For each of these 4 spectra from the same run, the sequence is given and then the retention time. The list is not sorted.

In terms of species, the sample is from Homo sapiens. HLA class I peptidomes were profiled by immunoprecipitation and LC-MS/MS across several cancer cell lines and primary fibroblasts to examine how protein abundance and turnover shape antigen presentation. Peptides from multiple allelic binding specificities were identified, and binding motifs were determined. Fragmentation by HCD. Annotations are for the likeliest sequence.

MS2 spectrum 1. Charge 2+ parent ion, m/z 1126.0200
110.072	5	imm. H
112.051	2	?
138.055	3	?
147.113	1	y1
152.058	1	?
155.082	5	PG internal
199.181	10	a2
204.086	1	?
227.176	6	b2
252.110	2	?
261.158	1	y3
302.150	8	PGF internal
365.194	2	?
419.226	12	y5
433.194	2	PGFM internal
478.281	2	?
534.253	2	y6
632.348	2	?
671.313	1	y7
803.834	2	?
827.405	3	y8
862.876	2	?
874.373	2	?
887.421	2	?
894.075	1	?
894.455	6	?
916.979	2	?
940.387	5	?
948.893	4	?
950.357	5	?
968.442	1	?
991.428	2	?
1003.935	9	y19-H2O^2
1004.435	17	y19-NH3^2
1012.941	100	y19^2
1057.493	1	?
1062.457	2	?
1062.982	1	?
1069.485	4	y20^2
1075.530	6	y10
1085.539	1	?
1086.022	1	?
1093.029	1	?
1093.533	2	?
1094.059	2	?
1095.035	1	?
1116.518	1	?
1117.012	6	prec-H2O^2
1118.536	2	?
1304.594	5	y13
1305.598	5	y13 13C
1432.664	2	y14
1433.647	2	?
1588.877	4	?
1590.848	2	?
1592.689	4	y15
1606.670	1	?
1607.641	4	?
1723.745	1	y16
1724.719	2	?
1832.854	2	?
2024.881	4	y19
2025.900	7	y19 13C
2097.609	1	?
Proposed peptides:
1. IIPGFMC(+57.02)QGGDFTRHN(+0.98)GTGGK, probability 0.99
Eluted at 131.3 min

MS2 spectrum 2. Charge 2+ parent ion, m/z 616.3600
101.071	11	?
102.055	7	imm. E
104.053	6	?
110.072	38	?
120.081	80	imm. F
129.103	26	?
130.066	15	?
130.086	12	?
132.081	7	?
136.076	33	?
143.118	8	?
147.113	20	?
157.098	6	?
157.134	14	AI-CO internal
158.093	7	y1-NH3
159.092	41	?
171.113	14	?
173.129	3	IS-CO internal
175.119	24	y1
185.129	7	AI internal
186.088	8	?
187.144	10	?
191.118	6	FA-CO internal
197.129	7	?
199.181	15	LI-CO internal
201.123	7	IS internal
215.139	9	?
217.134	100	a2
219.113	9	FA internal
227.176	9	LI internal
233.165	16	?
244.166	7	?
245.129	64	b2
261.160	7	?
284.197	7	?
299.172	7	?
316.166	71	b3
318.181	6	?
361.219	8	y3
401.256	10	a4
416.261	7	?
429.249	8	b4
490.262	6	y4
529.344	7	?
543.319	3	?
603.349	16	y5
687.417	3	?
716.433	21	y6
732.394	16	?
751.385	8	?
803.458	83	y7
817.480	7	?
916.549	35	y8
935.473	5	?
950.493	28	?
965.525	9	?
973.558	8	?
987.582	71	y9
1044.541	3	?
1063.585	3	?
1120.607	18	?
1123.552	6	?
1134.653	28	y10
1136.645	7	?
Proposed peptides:
1. PFAISLIESVR, probability 0.90
Eluted at 204.6 min

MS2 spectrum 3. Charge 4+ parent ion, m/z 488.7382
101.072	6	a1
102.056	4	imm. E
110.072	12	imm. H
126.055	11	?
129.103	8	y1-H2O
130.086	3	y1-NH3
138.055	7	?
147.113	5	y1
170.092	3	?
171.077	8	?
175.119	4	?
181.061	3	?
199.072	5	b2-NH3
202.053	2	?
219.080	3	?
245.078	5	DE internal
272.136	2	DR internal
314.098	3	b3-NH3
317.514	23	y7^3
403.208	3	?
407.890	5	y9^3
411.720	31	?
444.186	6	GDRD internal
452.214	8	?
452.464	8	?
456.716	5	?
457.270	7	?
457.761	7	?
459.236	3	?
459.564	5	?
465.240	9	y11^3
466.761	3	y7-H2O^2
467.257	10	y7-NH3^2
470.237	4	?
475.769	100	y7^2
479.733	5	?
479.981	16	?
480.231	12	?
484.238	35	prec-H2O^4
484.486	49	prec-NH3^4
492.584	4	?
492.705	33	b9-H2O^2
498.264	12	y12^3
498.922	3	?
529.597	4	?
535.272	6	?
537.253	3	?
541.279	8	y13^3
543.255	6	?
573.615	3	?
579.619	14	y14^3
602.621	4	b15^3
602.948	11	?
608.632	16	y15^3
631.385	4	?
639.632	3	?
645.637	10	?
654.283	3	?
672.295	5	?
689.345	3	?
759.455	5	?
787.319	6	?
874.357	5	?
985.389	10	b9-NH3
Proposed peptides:
1. QSDEVGDRDHRRPQEK, probability 0.99
Eluted at 16.5 min

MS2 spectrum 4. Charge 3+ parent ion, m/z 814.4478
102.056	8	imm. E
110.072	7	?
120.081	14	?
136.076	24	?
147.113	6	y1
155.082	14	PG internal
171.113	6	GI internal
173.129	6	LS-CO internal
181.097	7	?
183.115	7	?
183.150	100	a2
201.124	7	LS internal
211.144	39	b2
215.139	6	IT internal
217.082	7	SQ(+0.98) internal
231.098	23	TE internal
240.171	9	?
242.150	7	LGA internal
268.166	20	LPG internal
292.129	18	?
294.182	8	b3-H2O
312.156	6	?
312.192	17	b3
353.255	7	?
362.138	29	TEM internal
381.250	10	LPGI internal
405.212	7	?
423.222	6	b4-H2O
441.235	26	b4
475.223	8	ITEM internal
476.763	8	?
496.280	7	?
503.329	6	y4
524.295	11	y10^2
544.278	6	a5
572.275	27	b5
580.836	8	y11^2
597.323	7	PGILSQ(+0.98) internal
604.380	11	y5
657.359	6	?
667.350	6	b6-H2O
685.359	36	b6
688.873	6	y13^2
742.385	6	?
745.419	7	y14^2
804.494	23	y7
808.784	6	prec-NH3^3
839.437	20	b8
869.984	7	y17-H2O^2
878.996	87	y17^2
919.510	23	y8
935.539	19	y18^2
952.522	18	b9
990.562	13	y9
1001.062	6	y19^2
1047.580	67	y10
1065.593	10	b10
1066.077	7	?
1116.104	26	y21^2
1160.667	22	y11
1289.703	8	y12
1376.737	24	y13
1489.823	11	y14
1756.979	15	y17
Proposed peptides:
1. PITEMLPGILSQ(+0.98)LGADSLTSLRK, probability 0.99
Eluted at 242.4 min